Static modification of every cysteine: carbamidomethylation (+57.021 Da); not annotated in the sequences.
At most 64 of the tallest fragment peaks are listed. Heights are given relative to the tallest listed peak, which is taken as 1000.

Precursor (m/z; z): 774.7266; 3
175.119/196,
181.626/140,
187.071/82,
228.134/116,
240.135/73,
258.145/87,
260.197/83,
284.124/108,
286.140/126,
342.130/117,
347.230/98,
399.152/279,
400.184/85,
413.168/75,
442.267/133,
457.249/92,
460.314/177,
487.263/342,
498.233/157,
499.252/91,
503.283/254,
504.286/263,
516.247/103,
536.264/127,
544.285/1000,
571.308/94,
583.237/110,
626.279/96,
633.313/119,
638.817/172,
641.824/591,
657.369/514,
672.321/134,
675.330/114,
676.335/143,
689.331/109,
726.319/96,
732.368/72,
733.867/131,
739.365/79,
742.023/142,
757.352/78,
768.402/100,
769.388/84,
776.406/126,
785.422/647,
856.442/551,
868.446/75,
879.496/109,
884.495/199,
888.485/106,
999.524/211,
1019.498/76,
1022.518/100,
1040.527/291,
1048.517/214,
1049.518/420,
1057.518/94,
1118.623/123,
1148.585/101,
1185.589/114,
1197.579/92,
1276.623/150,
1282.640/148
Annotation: 175.119 [y1 +R] | 487.263 [y4 +PQS] | 544.285 [y5 +G] | 657.369 [y6 +L] | 785.422 [y7 +Q] | 884.495 [y8 +V] | 999.524 [y9 +D] | 1185.589 [y11 +GE] | 1282.640 [y12 +P] | 641.824 [y12²⁺] | 733.867 [y14²⁺ +PS] | 187.071 [b2 +DA] | 286.140 [b3 +V] | 672.321 [b6 +EKE] | 856.442 [b8 +LA] | 1040.527 [b10 +PS] | 768.402 [y7-NH3] | 633.313 [y12-NH3²⁺] | 676.335 [y13-H2O²⁺] | 1022.518 [b10-H2O] | 258.145 [a3] | 228.134 [internal VQ] | 284.124 [internal PGE] | 399.152 [internal PGED] | 442.267 [internal KELA] | 583.237 [internal PSPGED] | 626.279 [internal PGEDVQ]
Peptide matches:
- DAVEKELAPSPGEDVQLGPQSR [99%]
Mods: none
Chemical formula: C98H160N28O37
Error: +3.5 ppm
Share of listed intensity explained: 59%
Order not shown by the fragments: D1-A2, E4-E6, L7-A8, P9-S10, G12-E13, P19-S21
Looks chimeric with: GDINVCIVGDPSTAK (2+, m/z 773.39): 400.184 [b4] | 499.252 [b5] | 503.283 [y5] | 675.330 [y7]

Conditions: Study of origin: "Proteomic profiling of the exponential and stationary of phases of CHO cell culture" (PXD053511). Material from Cricetulus griseus was analysed. Experimental condition: strain: CHO-K1GS (non-antibody producing); material: cell pellet; medium: CD FortiCHO with 4 mM L-glutamine; treatment: cycloheximide before harvest; dose: 100 µg/ml for 5 min; time: 96 h (exponential phase). The proteins had been digested by trypsin. Acquisition details: instrument Orbitrap Eclipse, fragmentation HCD.